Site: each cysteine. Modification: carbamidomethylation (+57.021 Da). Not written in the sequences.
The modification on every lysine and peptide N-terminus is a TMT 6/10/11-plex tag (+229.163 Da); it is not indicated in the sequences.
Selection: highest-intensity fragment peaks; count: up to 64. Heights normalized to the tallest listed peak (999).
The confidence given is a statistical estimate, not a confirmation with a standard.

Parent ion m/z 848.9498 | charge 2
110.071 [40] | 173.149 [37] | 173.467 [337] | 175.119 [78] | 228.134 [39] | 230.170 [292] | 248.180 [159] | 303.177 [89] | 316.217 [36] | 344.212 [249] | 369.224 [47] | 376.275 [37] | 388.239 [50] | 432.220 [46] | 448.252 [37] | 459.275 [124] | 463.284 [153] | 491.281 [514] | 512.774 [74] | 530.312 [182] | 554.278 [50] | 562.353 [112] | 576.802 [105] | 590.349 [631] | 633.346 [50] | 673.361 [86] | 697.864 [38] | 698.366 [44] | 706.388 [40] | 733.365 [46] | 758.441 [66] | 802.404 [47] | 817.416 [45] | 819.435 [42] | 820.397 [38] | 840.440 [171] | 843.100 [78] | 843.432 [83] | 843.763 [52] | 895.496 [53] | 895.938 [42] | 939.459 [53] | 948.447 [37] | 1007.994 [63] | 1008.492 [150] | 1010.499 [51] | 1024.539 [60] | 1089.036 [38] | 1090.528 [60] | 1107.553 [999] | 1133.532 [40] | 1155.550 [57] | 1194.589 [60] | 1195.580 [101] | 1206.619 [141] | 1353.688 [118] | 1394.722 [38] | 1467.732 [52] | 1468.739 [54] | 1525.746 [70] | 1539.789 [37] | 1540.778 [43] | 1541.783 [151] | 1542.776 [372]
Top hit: NFVPAHEQIEAGR - almost certain
Precursor mass error: -2.7 ppm; From protein: Formate dehydrogenase (FDH, G0SGU4); Location: 138-150; Organism: Chaetomium thermophilum; Order taken from the database: A11-G12
Matched peaks:
110.071 [40] (imm. H) | 173.149 [37] (n/a) | 173.467 [337] (n/a) | 175.119 [78] (y1) | 228.134 [39] (n/a) | 230.170 [292] (intact tag) | 248.180 [159] (n/a) | 303.177 [89] (y3) | 316.217 [36] (a1) | 344.212 [249] (b1) | 369.224 [47] (n/a) | 376.275 [37] (n/a) | 388.239 [50] (n/a) | 432.220 [46] (y4) | 448.252 [37] (b6++) | 459.275 [124] (n/a) | 463.284 [153] (a2) | 491.281 [514] (b2) | 512.774 [74] (b7++) | 530.312 [182] (n/a) | 554.278 [50] (y10++) | 562.353 [112] (a3) | 576.802 [105] (b8++) | 590.349 [631] (b3) | 633.346 [50] (b9++) | 673.361 [86] (y6) | 697.864 [38] (b10++) | 698.366 [44] (b10++ M+1) | 706.388 [40] (n/a) | 733.365 [46] (n/a) | 758.441 [66] (b5) | 802.404 [47] (y7) | 817.416 [45] (n/a) | 819.435 [42] (n/a) | 820.397 [38] (n/a) | 840.440 [171] (precursor-NH3++) | 843.100 [78] (n/a) | 843.432 [83] (n/a) | 843.763 [52] (n/a) | 895.496 [53] (b6) | 895.938 [42] (n/a) | 939.459 [53] (y8) | 948.447 [37] (n/a) | 1007.994 [63] (n/a) | 1008.492 [150] (n/a) | 1010.499 [51] (y9) | 1024.539 [60] (b7) | 1089.036 [38] (n/a) | 1090.528 [60] (y10-NH3) | 1107.553 [999] (y10) | 1133.532 [40] (n/a) | 1155.550 [57] (n/a) | 1194.589 [60] (n/a) | 1195.580 [101] (n/a) | 1206.619 [141] (y11) | 1353.688 [118] (y12) | 1394.722 [38] (b10) | 1467.732 [52] (n/a) | 1468.739 [54] (n/a) | 1525.746 [70] (n/a) | 1539.789 [37] (n/a) | 1540.778 [43] (n/a) | 1541.783 [151] (n/a) | 1542.776 [372] (n/a)

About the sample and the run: Derived from Thermochaetoides thermophila. Sample conditions: strain: CGMCC 3.17990; material: mycelium; medium: CCM medium; time: 3 days growth; temperature: 30, 50 and 55 °C mixed in one TMT set; fraction: 13. Peptides were produced with trypsin as the protease. Acquired on Q Exactive Plus with HCD.